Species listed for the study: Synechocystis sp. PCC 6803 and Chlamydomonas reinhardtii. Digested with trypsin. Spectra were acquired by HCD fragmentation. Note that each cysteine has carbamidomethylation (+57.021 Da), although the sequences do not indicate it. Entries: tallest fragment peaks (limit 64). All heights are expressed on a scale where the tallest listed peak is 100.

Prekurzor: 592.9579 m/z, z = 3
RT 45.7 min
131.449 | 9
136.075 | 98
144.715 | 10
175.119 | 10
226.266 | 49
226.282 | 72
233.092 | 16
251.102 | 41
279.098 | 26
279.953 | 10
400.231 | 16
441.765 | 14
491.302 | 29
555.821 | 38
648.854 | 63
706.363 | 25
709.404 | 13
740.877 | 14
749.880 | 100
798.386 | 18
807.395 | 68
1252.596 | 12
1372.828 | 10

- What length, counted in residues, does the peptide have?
  It has 17 residues.

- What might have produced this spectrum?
  YDSDGEEVGVAVRPGAR
Confidence: 99%
Competing matches: none close

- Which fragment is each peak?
  136.075: immonium Y
175.119: y1
251.102: a2
279.098: b2
400.231: y4
441.765: y9 2+
491.302: y10 2+
555.821: y11 2+
648.854: y13 2+
706.363: y14 2+
709.404: y7-NH3
740.877: y15-H2O 2+
749.880: y15 2+
798.386: y16-H2O 2+
807.395: y16 2+